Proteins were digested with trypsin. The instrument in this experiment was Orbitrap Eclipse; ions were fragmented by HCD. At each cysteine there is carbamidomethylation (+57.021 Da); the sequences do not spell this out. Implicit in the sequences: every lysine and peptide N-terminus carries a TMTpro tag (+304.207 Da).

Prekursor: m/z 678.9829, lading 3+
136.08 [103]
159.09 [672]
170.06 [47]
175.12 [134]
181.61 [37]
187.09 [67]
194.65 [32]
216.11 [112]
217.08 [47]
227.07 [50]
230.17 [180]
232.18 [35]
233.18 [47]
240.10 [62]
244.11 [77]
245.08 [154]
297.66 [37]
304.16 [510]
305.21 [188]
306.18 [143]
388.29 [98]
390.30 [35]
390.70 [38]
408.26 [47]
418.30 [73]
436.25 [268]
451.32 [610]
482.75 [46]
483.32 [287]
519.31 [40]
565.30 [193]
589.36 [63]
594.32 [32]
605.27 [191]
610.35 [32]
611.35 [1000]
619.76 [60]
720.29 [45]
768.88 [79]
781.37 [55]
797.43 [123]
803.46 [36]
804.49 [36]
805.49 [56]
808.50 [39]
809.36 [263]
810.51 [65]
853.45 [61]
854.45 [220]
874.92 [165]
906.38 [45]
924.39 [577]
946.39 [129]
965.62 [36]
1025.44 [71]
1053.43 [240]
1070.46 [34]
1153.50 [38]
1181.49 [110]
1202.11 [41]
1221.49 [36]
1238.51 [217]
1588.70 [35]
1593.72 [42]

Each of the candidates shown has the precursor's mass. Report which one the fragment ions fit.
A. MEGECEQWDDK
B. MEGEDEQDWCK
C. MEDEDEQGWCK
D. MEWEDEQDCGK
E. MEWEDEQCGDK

Option C.

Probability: 0.99
Fragment assignments:
mz,ion
159.09,immonium W
216.11,internal GW-CO
217.08,internal ED-CO
227.07,internal ED-H2O
244.11,internal GW
245.08,internal ED
297.66,y2-NH3++
305.21,intact tag
306.18,y2++
390.70,y3-NH3++
408.26,a1
436.25,b1
451.32,y1
565.30,b2
594.32,y2-NH3
611.35,y2
781.37,a4
797.43,y3
809.36,b4
854.45,y4
906.38,b5-H2O
924.39,b5
1025.44,a6
1053.43,b6
1153.50,a7
1181.49,b7
1221.49,b8-NH3
1238.51,b8
Probably co-isolated: IKDPDASKPEDWDER, charge 4, m/z 679.12; its peaks: y1 175.12, y2 304.16, y4 605.27, y5 720.29, y7 946.39, b3 965.62